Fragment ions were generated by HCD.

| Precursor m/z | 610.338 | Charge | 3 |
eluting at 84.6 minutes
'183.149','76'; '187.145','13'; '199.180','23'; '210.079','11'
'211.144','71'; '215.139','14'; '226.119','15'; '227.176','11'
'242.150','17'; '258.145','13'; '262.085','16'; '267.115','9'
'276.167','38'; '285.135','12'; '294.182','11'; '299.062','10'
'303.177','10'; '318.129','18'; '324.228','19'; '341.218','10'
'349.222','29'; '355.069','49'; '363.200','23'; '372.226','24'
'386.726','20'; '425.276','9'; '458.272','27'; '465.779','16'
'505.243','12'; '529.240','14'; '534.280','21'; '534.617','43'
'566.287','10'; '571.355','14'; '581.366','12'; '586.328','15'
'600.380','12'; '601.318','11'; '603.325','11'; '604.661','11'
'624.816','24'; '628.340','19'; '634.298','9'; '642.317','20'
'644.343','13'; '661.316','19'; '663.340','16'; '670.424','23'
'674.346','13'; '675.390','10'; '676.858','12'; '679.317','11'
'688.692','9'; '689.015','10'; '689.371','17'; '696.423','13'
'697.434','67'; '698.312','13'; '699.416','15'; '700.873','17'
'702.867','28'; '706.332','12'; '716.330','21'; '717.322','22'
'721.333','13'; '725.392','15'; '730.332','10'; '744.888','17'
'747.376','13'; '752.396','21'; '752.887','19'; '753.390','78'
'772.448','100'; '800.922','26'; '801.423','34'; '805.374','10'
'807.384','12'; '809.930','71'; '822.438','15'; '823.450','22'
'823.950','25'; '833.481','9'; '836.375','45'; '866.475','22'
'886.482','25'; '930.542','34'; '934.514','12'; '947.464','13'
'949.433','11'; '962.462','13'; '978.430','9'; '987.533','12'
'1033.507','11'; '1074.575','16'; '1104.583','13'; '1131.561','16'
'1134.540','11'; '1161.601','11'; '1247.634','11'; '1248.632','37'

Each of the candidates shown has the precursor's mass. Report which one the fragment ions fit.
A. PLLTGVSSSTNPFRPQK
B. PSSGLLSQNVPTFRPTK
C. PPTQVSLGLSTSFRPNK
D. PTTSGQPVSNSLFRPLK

A. b and y ions matched: 19 for A, 1 for B, 1 for C and 1 for D.

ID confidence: confident, 99%
Labelled peaks: 183.149 [a2]; 211.144 [b2]; 258.145 [y2-NH3]; 324.228 [b3]; 372.226 [y3]; 386.726 [y6++]; 425.276 [b4]; 581.366 [b6]; 604.661 [prec-NH3+++]; 624.816 [y11++]; 674.346 [y12++]; 675.390 [y5]; 702.867 [y13++]; 744.888 [y14-NH3++]; 753.390 [y14++]; 772.448 [y6]; 800.922 [y15-H2O++]; 801.423 [y15-NH3++]; 809.930 [y15++]; 866.475 [y16++]; 886.482 [y7]; 987.533 [y8]; 1074.575 [y9]; 1161.601 [y10]; 1248.632 [y11]